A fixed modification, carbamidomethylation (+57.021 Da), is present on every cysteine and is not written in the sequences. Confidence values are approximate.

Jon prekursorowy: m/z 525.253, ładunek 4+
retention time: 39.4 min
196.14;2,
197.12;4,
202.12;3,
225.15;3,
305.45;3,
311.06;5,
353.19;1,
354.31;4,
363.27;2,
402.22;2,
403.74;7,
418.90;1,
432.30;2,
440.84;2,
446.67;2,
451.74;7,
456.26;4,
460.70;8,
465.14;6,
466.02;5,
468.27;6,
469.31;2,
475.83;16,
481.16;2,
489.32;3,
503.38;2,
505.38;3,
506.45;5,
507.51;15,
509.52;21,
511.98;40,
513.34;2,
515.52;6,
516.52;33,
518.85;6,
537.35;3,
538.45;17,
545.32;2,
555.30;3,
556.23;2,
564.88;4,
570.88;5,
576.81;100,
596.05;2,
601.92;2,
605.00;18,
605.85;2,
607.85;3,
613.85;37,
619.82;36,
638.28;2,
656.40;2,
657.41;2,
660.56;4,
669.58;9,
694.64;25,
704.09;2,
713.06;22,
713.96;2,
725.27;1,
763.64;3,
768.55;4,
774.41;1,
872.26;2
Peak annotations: 432.30 (y3); 545.32 (y4); 605.00 (y9²⁺); 669.58 (y10²⁺); 713.06 (y11²⁺); 475.83 (y11³⁺); 509.52 (y12³⁺); 538.45 (y13³⁺); 576.81 (y14³⁺); 619.82 (y15³⁺); 225.15 (b2-NH3); 468.27 (b4-H2O); 555.30 (b5-H2O); 469.31 (b4-H2O 13C)
Possible peptides: {"QIEDSTSEYDKEKLQER": "very strong"}
Monoisotopic mass: 2096.9862 Da
Share of listed intensity explained: 47%
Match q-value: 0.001
Organism: Borreliella burgdorferi
Precursor neutral mass: 2096.983 Da

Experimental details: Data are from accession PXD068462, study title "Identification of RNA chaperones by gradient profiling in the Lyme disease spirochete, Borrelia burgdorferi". The sample is from Borreliella burgdorferi. Gradient profiling of Borrelia burgdorferi lysate on a glycerol gradient to find RNA-binding proteins that co-sediment with small RNAs and nascent mRNAs. Proteins in each gradient fraction of one lysate were identified by label-free LC-MS/MS; candidate proteins were then tested for RNA chaperone activity in vitro. Enzyme: trypsin. Spectra were recorded on LTQ Orbitrap Velos using CID fragmentation. Low-resolution MS/MS; allow 0.5 m/z on fragment masses.